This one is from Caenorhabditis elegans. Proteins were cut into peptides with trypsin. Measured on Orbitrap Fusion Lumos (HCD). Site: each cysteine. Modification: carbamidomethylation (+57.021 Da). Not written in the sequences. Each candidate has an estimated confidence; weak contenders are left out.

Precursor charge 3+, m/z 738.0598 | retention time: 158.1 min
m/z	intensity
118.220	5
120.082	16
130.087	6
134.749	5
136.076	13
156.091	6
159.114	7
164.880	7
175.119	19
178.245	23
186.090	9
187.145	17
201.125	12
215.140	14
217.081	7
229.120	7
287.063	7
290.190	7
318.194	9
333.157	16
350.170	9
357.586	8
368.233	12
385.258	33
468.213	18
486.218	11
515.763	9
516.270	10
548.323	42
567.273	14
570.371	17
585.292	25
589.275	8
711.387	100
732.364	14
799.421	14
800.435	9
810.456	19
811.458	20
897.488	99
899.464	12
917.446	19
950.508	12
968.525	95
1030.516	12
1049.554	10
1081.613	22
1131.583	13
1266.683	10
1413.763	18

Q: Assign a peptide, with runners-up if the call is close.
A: ITPTDATVFGQLASVYYPLR
Confidence in the match: almost certain

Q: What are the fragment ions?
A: 711.387: y5; 897.488: y7; 968.525: y8; 548.323: y4; 385.258: y3; 585.292: PTDATV internal; 1081.613: y9; 811.458: y6 isotope; 810.456: y6; 175.119: y1; 1413.763: y12; 187.145: a2; 120.082: imm F; 333.157: FGQ internal; 799.421: b8; 215.140: b2; 136.076: imm Y; 1131.583: b11; 950.508: y8-H2O; 201.125: TV internal; 368.233: y3-NH3; 1266.683: y11; 350.170: SVY internal; 186.090: GQ internal; 217.081: TD internal